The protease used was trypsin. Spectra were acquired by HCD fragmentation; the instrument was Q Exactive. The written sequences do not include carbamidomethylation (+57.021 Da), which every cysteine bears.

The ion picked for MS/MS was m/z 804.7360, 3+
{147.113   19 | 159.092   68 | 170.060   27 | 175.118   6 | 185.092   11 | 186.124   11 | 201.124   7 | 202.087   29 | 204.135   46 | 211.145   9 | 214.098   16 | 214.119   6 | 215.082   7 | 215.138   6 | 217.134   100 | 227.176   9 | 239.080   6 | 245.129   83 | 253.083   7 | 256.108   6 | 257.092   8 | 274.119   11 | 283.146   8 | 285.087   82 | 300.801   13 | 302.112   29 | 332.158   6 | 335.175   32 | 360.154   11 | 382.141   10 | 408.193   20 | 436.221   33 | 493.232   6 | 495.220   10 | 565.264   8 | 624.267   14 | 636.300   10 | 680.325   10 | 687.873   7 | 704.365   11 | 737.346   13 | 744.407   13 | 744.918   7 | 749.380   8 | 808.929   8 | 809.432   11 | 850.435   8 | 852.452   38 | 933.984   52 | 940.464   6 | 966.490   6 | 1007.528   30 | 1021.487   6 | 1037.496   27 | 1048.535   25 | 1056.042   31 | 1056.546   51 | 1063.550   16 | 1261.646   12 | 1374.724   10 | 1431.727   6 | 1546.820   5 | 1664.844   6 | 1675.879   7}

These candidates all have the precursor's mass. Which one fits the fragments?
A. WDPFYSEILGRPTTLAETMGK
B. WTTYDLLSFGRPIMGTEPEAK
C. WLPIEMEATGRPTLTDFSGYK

A. The b and y ions that match come to 19 for A, 1 for B and 1 for C.

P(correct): 0.99
Peak identities: 147.113 = y1+, 159.092 = imm(W), 186.124 = y2-H2O+, 204.135 = y2+, 215.138 = int. TL, 217.134 = int. PF-CO, 227.176 = int. IL, 245.129 = int. PF, 274.119 = a2+, 302.112 = b2+, 335.175 = y3+, 360.154 = int. DPF, 408.193 = int. PFY, 436.221 = y4+, 493.232 = int. YSEI, 495.220 = int. PFYS, 565.264 = y5+, 624.267 = int. PFYSE, 636.300 = y6+, 687.873 = y13++, 704.365 = y19+++, 737.346 = int. PFYSEI, 744.407 = y14++, 749.380 = y7+, 808.929 = y15++, 809.432 = y15++ isotope, 850.435 = y8+, 852.452 = y16++, 933.984 = y17++, 1007.528 = y18++, 1048.535 = y10+, 1056.042 = y19++, 1056.546 = y19++ isotope, 1261.646 = y12+, 1374.724 = y13+